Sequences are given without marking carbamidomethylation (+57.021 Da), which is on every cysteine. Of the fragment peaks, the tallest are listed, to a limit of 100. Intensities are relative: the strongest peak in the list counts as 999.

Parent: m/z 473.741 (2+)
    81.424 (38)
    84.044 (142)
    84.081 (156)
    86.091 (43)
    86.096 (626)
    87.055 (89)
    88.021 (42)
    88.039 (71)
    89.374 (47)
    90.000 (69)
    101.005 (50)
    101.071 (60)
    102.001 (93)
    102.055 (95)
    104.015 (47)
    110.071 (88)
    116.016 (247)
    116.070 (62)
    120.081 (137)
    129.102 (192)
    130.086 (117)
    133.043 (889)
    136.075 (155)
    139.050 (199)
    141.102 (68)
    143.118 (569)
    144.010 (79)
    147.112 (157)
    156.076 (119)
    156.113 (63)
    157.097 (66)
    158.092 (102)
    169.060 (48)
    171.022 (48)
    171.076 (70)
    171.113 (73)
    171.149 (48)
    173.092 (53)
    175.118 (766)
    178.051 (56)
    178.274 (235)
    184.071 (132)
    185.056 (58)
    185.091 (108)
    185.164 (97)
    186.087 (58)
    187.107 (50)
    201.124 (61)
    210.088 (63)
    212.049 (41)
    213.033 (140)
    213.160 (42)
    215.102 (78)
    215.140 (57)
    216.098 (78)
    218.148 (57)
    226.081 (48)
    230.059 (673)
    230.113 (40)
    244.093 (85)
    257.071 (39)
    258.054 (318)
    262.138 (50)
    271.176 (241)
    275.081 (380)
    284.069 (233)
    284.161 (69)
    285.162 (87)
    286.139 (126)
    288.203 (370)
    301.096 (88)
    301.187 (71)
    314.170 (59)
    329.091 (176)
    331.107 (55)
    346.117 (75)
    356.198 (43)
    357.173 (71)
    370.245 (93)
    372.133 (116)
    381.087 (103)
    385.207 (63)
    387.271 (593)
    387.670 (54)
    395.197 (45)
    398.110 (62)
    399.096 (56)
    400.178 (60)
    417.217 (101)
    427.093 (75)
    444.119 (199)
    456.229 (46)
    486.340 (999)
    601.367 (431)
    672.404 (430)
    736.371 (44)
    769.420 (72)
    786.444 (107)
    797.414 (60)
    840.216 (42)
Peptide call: CNADVVIR [0.99]
Explained intensity: 52%
Bond coverage: 7 of 7
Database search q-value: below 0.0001
Protein: Metalloproteinase inhibitor 2 (TIMP2, P16035)
Neutral mass: 945.467 Da
Termini: one end was not made by the enzyme
Residues whose order the peaks leave open: none
Peak labels: 86.096 is imm. L/I; 87.055 is imm. N; 88.039 is imm. D; 133.043 is a1; 158.092 is y1-NH3; 175.118 is y1; 185.164 is internal VI-CO; 186.087 is internal NA; 187.107 is internal DV-CO; 213.160 is internal VI; 215.102 is internal DV; 257.071 is b2-H2O; 258.054 is b2-NH3; 271.176 is y2-NH3; 275.081 is b2; 286.139 is internal ADV; 288.203 is y2; 301.187 is y5^2; 314.170 is internal DVV; 329.091 is b3-NH3; 346.117 is b3; 370.245 is y3-NH3; 385.207 is internal ADVV; 387.271 is y3; 444.119 is b4-NH3; 486.340 is y4; 601.367 is y5; 672.404 is y6; 769.420 is y7-NH3; 786.444 is y7

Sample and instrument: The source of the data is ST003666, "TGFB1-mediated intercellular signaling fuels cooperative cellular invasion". The origin of the sample is Homo sapiens. Protease: trypsin. The mass spectrometer used was Thermo Orbitrap Fusion Lumos Tribrid, with HCD as the fragmentation method.